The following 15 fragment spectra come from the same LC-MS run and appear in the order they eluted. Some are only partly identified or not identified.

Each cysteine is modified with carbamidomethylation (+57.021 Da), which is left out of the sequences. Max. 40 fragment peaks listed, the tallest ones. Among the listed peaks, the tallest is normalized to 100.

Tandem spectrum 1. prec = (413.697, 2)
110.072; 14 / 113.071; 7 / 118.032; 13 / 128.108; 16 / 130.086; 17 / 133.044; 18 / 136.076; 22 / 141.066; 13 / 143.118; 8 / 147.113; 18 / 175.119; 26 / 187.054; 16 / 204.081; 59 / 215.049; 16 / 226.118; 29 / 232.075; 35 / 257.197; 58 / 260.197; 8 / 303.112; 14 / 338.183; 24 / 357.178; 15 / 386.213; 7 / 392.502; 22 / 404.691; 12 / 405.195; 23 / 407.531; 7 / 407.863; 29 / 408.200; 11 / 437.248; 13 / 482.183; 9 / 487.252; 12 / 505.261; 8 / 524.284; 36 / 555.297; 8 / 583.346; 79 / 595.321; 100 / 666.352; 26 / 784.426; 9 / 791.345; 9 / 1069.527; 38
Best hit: SAYLGCR, 0.35
Ions assigned:
133.044: imm C(cam)
136.076: imm Y
141.066: b2-H2O
175.119: y1
404.691: prec-H2O++
505.261: y4

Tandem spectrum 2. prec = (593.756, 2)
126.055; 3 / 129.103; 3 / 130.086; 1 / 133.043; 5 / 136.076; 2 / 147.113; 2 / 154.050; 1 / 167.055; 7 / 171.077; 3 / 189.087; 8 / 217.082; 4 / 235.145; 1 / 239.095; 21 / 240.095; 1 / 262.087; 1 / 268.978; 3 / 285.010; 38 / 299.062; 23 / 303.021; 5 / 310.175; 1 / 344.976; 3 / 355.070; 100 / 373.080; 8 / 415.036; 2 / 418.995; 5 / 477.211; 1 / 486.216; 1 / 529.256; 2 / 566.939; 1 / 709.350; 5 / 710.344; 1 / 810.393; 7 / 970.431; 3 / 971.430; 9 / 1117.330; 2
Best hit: SECTAEQAYK, 0.90
Ions assigned:
129.103: y1-H2O
130.086: y1-NH3
133.043: imm C(cam)
136.076: imm Y
147.113: y1
189.087: a2
217.082: b2
310.175: y2
477.211: y8-NH3++
709.350: y6
810.393: y7
970.431: y8

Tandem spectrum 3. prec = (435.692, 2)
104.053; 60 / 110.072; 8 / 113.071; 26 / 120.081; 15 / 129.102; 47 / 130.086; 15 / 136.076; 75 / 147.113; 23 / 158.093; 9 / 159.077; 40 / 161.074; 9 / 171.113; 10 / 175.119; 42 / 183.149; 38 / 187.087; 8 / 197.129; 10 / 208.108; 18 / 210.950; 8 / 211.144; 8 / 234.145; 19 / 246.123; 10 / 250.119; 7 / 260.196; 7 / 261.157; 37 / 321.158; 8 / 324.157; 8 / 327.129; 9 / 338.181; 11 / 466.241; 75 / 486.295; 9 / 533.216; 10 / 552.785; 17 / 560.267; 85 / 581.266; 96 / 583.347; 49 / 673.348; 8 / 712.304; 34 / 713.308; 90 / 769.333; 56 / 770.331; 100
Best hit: TGMDQYR, 0.99
Ions assigned:
104.053: imm M
136.076: imm Y
158.093: y1-NH3
159.077: b2
175.119: y1
321.158: y2-NH3
338.181: y2
466.241: y3
581.266: y4
712.304: y5
769.333: y6

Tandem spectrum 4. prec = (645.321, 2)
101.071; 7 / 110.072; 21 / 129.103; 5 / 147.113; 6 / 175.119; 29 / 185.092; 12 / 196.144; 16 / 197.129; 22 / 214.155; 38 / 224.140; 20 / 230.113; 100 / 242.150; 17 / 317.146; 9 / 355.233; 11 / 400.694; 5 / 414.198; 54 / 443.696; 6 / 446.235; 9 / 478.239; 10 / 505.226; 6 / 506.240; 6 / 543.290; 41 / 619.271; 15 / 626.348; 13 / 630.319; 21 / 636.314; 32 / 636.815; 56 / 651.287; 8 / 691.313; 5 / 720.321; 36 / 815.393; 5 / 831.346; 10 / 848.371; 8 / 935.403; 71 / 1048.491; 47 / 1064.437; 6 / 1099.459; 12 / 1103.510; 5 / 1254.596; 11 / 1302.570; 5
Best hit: QLLSQTNDQDK, 0.99
Ions assigned:
101.071: a1
129.103: y1-H2O
147.113: y1
214.155: a2
224.140: b2-H2O
230.113: internal-QT
242.150: b2
317.146: internal-SQT
355.233: b3
505.226: y4
619.271: y5
636.314: prec-H2O++
636.815: prec-NH3++
720.321: y6
831.346: y7-NH3
848.371: y7
935.403: y8
1048.491: y9

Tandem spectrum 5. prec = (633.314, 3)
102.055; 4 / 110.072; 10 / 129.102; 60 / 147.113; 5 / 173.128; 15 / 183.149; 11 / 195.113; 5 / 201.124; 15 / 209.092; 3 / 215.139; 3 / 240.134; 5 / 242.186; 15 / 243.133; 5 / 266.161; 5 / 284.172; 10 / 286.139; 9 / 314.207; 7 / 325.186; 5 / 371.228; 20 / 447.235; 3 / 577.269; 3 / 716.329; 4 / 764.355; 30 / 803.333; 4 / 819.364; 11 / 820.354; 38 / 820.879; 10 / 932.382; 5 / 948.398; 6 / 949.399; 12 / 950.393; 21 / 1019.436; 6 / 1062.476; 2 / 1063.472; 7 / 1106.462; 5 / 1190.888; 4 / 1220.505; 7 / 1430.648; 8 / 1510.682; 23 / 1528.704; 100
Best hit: LKEPPINSAENEEYHK, 0.99
Ions assigned:
102.055: imm E
110.072: imm H
129.102: y1-H2O
147.113: y1
242.186: b2
266.161: y2-H2O
284.172: y2
325.186: internal-PIN
371.228: b3
447.235: y3
764.355: y13++
819.364: y6
820.354: y14-NH3++
948.398: y7
1019.436: y8
1106.462: y9
1220.505: y10
1430.648: y12
1510.682: y13-NH3

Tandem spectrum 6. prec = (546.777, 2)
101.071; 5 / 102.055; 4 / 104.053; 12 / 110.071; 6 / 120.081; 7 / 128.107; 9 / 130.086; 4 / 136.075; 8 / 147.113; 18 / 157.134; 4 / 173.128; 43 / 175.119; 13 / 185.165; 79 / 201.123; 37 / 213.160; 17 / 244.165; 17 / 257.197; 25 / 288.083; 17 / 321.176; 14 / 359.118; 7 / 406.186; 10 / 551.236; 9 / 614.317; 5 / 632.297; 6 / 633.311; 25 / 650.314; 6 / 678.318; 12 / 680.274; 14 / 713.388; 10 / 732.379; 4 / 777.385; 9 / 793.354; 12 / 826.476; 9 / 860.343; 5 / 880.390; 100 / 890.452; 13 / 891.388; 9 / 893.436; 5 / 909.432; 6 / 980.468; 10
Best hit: VISLEDDSSK, 0.99
Ions assigned:
102.055: imm E
130.086: y1-NH3
147.113: y1
173.128: internal-IS-CO
185.165: a2
201.123: internal-IS
213.160: b2
321.176: y3
551.236: y5
680.274: y6
793.354: y7
880.390: y8

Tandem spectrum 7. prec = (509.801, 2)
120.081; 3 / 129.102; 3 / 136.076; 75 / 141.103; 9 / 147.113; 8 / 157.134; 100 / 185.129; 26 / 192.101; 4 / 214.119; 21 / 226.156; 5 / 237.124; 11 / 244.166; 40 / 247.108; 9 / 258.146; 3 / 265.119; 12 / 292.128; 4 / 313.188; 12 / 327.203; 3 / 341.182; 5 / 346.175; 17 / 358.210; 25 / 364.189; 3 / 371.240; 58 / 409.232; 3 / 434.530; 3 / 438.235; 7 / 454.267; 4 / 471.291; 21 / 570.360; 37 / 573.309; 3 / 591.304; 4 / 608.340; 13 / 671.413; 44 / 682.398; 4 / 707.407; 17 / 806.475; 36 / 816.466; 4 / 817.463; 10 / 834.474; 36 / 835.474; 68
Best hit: AIYTVINPK, 0.99
Ions assigned:
129.102: y1-H2O
136.076: imm Y
147.113: y1
157.134: a2
185.129: b2
226.156: y2-H2O
237.124: internal-YT-CO
244.166: y2
247.108: internal-YT-H2O
265.119: internal-YT
327.203: y6-H2O++
341.182: y3-NH3
346.175: internal-YTV-H2O
358.210: y3
364.189: internal-YTV
409.232: y7-NH3++
454.267: y4-NH3
471.291: y4
570.360: y5
671.413: y6
816.466: y7-H2O
834.474: y7

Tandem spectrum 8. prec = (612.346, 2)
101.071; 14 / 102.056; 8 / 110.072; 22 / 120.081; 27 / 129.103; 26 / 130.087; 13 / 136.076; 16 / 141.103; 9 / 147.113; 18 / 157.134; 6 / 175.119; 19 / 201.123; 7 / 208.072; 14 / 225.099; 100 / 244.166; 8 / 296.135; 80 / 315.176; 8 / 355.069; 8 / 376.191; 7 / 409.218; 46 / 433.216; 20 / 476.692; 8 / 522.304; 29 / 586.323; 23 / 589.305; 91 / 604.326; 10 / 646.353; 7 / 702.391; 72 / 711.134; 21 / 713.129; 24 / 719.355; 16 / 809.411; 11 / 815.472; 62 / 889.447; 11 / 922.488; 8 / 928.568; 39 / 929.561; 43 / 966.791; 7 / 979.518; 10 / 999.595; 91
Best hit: SHALLIGVGGSGR, 0.99
Ions assigned:
110.072: imm H
175.119: y1
225.099: b2
296.135: b3
376.191: y4
409.218: b4
433.216: y5
522.304: b5
589.305: y7
702.391: y8
815.472: y9
999.595: y11

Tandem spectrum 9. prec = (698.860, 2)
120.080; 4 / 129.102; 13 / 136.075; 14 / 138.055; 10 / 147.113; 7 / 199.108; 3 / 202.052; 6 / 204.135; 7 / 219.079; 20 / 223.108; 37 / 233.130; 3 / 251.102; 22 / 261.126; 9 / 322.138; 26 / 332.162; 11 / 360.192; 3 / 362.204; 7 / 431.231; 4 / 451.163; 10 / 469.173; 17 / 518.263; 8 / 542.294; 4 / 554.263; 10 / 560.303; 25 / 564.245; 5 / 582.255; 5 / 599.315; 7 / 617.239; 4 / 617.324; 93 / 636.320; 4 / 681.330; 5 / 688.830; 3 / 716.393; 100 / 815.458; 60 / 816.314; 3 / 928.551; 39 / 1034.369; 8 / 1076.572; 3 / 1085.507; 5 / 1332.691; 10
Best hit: SYAM(+15.99)LVVGPTGTGK, 0.99
Ions assigned:
129.102: y1-H2O
136.075: imm Y
147.113: y1
199.108: internal-PT
204.135: y2
219.079: internal-AM(+15.99)
223.108: a2
233.130: internal-M(+15.99)L-CO
251.102: b2
261.126: internal-M(+15.99)L
322.138: b3
332.162: internal-AM(+15.99)L
360.192: internal-M(+15.99)LV
362.204: y4
431.231: internal-AM(+15.99)LV
451.163: b4-H2O
469.173: b4
518.263: b5-CH4SO
542.294: y6-H2O
554.263: a5
560.303: y6
564.245: b5-H2O
582.255: b5
599.315: y7-H2O
617.324: y7
681.330: b6
716.393: y8
815.458: y9
928.551: y10

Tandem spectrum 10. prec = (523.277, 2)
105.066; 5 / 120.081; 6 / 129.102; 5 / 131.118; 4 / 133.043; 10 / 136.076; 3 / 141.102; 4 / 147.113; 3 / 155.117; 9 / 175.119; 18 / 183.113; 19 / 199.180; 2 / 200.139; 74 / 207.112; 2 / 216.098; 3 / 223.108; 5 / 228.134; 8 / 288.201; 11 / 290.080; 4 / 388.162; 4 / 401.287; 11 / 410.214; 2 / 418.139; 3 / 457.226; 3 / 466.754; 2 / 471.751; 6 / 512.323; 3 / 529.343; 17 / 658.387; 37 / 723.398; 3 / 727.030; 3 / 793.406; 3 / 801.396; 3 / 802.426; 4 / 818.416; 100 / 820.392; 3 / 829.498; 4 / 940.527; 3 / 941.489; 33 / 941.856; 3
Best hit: NLCEQLLR, 0.99
Ions assigned:
133.043: imm C(cam)
175.119: y1
200.139: a2
228.134: b2
288.201: y2
290.080: internal-CE
388.162: b3
401.287: y3
418.139: internal-CEQ
512.323: y4-NH3
529.343: y4
658.387: y5
801.396: y6-NH3
818.416: y6

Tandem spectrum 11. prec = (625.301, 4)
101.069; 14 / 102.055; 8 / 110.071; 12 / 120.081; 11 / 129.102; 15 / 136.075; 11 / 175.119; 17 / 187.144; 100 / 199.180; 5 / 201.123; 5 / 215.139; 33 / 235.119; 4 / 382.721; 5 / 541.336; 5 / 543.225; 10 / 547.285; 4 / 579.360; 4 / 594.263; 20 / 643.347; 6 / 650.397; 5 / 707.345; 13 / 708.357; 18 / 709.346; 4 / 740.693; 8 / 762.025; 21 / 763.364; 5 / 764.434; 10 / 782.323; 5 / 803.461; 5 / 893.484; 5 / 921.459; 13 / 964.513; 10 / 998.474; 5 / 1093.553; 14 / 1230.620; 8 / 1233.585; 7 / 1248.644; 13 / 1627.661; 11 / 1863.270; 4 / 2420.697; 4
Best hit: TIDDM(+15.99)DKTQDLLEAENAYLKR, 0.90
Ions assigned:
101.069: imm Q
102.055: imm E
136.075: imm Y
175.119: y1
187.144: a2
215.139: b2
382.721: y6++
547.285: y9++
579.360: y4
650.397: y5
762.025: y19+++
764.434: y6
893.484: y7
964.513: y8
1093.553: y9

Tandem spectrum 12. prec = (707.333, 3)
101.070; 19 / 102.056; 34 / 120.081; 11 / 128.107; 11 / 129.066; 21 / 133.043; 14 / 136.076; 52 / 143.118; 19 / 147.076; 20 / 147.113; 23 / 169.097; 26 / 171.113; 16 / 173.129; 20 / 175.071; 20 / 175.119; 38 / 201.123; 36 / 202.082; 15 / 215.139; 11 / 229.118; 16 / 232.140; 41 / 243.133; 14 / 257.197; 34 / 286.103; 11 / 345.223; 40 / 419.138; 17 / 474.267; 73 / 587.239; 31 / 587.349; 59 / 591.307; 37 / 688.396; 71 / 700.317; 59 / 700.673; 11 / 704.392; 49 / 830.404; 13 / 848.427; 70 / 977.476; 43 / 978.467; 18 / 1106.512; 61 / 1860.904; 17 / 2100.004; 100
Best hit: SSEDPAINSLEECTLELGR, 0.99
Ions assigned:
102.056: imm E
133.043: imm C(cam)
143.118: internal-LG-CO
147.076: a2
169.097: internal-PA
171.113: internal-LG
173.129: internal-SL-CO
175.071: b2
175.119: y1
201.123: internal-SL
202.082: internal-NS
215.139: internal-TL
232.140: y2
243.133: internal-LE
286.103: b3-H2O
345.223: y3
419.138: b4
474.267: y4
587.239: b6
587.349: y5
688.396: y6
700.317: b7
830.404: y7-H2O
848.427: y7
977.476: y8
1106.512: y9

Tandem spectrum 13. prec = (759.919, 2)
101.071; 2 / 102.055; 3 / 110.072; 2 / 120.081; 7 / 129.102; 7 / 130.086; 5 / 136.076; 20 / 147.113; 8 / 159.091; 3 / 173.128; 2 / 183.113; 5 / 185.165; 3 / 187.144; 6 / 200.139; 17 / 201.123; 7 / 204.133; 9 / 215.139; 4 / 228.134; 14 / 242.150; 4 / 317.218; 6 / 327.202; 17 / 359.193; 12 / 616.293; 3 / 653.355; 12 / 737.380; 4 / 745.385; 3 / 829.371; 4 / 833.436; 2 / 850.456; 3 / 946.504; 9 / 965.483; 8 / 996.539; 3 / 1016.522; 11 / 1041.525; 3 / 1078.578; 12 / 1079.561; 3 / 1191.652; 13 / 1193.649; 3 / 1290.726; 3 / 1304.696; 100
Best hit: TIPPNPLGAWLPDK, 0.90
Ions assigned:
129.102: y1-H2O
130.086: y1-NH3
147.113: y1
159.091: imm W
187.144: a2
215.139: b2
242.150: internal-LGA
359.193: y3
1304.696: y12

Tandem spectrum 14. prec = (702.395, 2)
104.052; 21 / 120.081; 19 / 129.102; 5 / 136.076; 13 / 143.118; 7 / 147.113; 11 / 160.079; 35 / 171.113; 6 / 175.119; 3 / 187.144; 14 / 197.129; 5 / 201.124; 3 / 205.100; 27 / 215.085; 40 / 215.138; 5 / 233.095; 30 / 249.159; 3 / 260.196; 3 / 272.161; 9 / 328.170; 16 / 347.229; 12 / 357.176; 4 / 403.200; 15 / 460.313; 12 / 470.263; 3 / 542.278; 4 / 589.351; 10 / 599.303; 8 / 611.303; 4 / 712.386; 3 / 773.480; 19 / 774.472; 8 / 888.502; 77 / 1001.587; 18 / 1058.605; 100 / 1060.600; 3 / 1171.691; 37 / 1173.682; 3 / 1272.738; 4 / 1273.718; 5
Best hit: MTLGIDALELSLK, 0.99
Ions assigned:
104.052: imm M
129.102: y1-H2O
143.118: internal-LG-CO
147.113: y1
171.113: internal-LG
187.144: internal-TL-CO
197.129: internal-TL-H2O
201.124: internal-LS
205.100: a2
215.085: b2-H2O
215.138: internal-TL
233.095: b2
260.196: y2
272.161: internal-TLG
328.170: b3-H2O
347.229: y3
357.176: internal-GIDA
403.200: b4
460.313: y4
589.351: y5
773.480: y7
888.502: y8
1001.587: y9
1058.605: y10
1171.691: y11
1272.738: y12

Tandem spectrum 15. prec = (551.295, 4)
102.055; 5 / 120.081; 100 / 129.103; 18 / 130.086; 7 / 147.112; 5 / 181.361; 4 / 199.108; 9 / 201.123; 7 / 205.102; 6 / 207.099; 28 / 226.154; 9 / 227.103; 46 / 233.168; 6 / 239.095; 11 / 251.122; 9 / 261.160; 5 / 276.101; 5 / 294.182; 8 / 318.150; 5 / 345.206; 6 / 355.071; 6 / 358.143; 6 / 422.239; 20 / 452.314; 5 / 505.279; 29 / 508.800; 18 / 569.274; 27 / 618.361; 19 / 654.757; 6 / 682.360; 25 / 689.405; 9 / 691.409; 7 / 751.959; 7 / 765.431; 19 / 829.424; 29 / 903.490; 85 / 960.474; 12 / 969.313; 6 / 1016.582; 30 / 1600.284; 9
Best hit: KPHLNVVDLPEMFLM(+15.99)GAFK, 0.90
Ions assigned:
102.055: imm E
120.081: imm F
129.103: y1-H2O
130.086: y1-NH3
147.112: y1
199.108: internal-PE-CO
226.154: b2
227.103: internal-PE
261.160: internal-FL
276.101: internal-M(+15.99)GA
294.182: y2
318.150: internal-LM(+15.99)G
345.206: b6++
358.143: internal-PEM
422.239: y4
505.279: y5-CH4SO
508.800: b9++
569.274: y5
618.361: y6-CH4SO
682.360: y6
689.405: b6
765.431: y7-CH4SO
829.424: y7
903.490: b8
960.474: y8
1016.582: b9

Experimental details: The sample analysed here came from Drosophila melanogaster. Sperm in LDS buffer with reducing agent, 1D SDS-PAGE, in-gel trypsin digestion; nano C18 EASY-spray column, 120 min acetonitrile gradient; Q Exactive, data-dependent Top 20 MS/MS. Conditions of this sample: strain: w1118; material: sperm from seminal vesicles; time: 7 days old; medium: cornmeal medium. Protease: trypsin. Measurements were performed with Q Exactive as the instrument.